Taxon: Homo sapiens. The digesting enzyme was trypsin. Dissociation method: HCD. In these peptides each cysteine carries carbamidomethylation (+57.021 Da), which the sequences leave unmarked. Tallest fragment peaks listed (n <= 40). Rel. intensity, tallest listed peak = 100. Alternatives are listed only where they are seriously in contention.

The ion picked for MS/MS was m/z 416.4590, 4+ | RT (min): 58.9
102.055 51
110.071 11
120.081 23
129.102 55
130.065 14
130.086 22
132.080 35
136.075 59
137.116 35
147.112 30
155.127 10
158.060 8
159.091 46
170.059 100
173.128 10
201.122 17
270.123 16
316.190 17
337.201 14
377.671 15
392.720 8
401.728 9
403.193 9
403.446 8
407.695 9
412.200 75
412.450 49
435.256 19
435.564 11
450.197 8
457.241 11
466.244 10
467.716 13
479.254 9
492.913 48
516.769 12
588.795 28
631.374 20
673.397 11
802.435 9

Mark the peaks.
- 147.112: y1
- 673.397: y6
- 337.201: y6^2
- 802.435: y7
- 466.244: y8^2
- 516.769: y9^2
- 588.795: y11^2
- 435.564: y12^3
- 492.913: y14^3
- 129.102: y1-H2O
- 130.086: y1-NH3
- 392.720: y7-H2O^2
- 457.241: y8-H2O^2
- 412.200: prec-NH3^4
- 102.055: immonium E
- 159.091: immonium W
- 412.450: prec-NH3^4 isotope

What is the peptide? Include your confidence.
WGDKGSTEEGARLEK, firm

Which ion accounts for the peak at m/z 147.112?
The annotation at m/z 147.112 is y1, which stands for the last residue (K), charge 1+.